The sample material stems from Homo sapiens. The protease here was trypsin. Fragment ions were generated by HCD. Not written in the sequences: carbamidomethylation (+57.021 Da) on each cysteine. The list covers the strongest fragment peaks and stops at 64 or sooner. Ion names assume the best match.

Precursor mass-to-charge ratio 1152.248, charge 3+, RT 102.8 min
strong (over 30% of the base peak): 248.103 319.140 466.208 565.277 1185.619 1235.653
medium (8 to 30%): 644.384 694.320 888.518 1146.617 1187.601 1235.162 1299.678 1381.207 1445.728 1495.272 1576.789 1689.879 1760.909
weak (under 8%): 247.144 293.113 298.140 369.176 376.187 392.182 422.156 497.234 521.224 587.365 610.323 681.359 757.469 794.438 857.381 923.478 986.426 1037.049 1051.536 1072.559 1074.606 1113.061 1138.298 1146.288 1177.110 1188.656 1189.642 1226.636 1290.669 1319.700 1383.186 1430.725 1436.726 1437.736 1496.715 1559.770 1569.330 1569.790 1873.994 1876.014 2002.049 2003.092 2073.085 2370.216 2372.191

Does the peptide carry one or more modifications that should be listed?
Yes. On the peptide: carbamylation on the N-terminus.

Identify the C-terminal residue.
Lysine, K.

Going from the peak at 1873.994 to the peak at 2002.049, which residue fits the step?
The match is glutamine (Q): gap 128.055, residue mass 128.059.

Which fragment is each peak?
587.365 (y5+); 644.384 (y6+ +G); 757.469 (y7+ +L); 888.518 (y8+ +M); 1074.606 (y10+ +SV); 1188.656 (y11+ +N); 1319.700 (y12+ +M); 1576.789 (y14+ +EQ); 1689.879 (y15+ +L); 1760.909 (y16+ +A); 1873.994 (y17+ +L); 2002.049 (y18+ +Q); 2073.085 (y19+ +A); 1037.049 (y19++); 1072.559 (y20++ +A); 2370.216 (y22+ +PE); 1185.619 (y22++); 1235.162 (y23++ +V); 1299.678 (y24++ +E); 1381.207 (y25++ +Y); 1445.728 (y26++ +E); 1495.272 (y27++ +V); 248.103 (b2+ +[Carbamyl]-GF); 319.140 (b3+ +A); 466.208 (b4+ +F); 565.277 (b5+ +V); 694.320 (b6+ +E); 857.381 (b7+ +Y); 986.426 (b8+ +E); 1430.725 (y13-NH3+); 1559.770 (y14-NH3+); 1177.110 (y22-NH3++); 1226.636 (y23-NH3++); 1290.669 (y24-H2O++); 1436.726 (y26-H2O++); 247.144 (int(FV)); 293.113 (int(EY)); 298.140 (int(PEA)); 369.176 (int(PEAA)); 376.187 (int(FVE)); 392.182 (int(VEY)); 422.156 (int(EYE)); 497.234 (int(PEAAQ)); 521.224 (int(VEYE)); 610.323 (int(PEAAQL)); 1235.653 (y23++ isotope)

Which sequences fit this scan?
{"[Carbamyl]-GFAFVEYEVPEAAQLALEQMNSVMLGGRNIK": "high, 99%"}

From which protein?
Poly(U)-binding-splicing factor PUF60 (PUF60, Q9UHX1), residues 171 to 201.

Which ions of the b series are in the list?
b2, b3, b4, b5, b6, b7 and b8.

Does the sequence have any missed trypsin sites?
Yes, 1: after R28.

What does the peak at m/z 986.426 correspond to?
Identity of m/z 986.426: b8+ - the first 8 residues (GFAFVEYE), charge 1+.